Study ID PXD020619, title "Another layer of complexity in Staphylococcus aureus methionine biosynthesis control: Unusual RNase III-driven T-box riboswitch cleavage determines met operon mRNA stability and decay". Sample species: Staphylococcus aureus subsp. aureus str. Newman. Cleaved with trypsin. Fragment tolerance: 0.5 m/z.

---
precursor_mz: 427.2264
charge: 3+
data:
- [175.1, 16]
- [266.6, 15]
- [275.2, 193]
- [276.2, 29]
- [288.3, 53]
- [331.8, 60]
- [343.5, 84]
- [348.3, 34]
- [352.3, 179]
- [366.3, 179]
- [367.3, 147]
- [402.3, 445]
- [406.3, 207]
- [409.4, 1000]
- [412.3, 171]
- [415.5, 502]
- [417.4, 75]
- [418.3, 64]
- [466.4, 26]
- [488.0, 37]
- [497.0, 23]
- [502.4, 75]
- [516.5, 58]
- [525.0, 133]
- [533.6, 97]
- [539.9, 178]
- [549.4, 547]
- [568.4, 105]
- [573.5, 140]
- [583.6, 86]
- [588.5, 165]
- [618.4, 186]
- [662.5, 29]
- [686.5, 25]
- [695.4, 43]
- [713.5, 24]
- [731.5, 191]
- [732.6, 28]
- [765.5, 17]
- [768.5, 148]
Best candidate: (cam)-SSKEELFNLR (strong)
Precursor mass error: +0.4 ppm; Intensity explained: 38%; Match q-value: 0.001; Source protein: Large ribosomal subunit protein uL29 (rpmC, P66172); Observed mass: 1278.657 Da; Order not shown by the fragments: K3-E5
Peak labels: 549.4 [y4], 402.3 [y3], 275.2 [y4++], 731.5 [b6], 618.4 [b5], 366.3 [b6++], 525.0 [y8++], 568.4 [y9++], 331.8 [y5++], 288.3 [y2], 662.5 [y5], 732.6 [b6 isotope], 713.5 [b6-H2O], 497.0 [b8++], 175.1 [y1]